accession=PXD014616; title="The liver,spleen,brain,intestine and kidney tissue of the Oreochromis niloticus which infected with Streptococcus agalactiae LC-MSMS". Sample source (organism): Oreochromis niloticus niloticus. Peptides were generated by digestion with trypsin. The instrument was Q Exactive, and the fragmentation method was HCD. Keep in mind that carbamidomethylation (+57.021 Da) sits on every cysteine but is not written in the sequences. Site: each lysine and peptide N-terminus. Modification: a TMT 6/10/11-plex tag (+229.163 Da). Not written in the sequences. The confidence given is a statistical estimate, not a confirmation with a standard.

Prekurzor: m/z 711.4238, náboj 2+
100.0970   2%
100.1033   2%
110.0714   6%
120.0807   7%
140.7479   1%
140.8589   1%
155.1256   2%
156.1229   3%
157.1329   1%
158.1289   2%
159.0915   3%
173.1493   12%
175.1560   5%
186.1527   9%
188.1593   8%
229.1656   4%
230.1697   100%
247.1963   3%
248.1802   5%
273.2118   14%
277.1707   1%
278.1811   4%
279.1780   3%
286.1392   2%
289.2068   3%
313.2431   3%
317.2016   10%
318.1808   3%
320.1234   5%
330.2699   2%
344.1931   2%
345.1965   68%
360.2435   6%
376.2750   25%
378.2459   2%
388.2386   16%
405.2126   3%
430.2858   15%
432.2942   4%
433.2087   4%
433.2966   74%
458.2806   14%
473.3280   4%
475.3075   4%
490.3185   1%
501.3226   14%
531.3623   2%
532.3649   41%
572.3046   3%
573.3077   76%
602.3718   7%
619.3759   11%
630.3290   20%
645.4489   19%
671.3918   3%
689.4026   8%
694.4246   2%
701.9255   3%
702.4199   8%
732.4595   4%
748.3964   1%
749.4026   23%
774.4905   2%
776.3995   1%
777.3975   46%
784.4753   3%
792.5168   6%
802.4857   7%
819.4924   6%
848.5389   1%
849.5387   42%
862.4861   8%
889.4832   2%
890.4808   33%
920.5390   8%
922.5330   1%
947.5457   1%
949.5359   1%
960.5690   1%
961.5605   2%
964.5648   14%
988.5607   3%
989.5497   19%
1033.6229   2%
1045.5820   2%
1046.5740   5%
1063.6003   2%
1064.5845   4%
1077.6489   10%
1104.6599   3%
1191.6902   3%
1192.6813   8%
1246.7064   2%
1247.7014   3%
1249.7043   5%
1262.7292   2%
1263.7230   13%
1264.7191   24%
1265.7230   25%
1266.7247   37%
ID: DIDGFIVGK (prob. 99%)
Mods: only the fixed ones
Molecular formula: C60[13C]8H110N12[15N]2O18
Monoisotopic mass: 1420.8332 Da
Mass error: -0.1 ppm
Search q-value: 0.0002
Protein: Triosephosphate isomerase (TPI1, A0A669CAW6)
Protein positions: 224-232
Neutral mass: 1420.833 Da
Stretches of unproven order: none
Peaks accounted for:
immonium F	120.0807
tag ion	230.1697
int. IDG	286.1392
a1	317.2016
int. GFI	318.1808
int. DGF	320.1234
b1	345.1965
y1	376.2750
a2	430.2858
int. IDGF	433.2087
y2	433.2966
b2	458.2806
y3	532.3649
b3	573.3077
b4	630.3290
y4	645.4489
p-H2O++	702.4199
a5	749.4026
b5	777.3975
y5	792.5168
y6	849.5387
a6	862.4861
b6	890.4808
y7-NH3	947.5457
a7	961.5605
y7	964.5648
b7	989.5497
b8	1046.5740
y8	1077.6489
Likely co-fragmented peptide: SAITSLWGK [z=2] - b2 388.2386, b3 501.3226, b4 602.3718, y3 619.3759, b5 689.4026, y4 732.4595, b6 802.4857, y5 819.4924, y6 920.5390, b7 988.5607, y7 1033.6229, b8 1045.5820, y8 1104.6599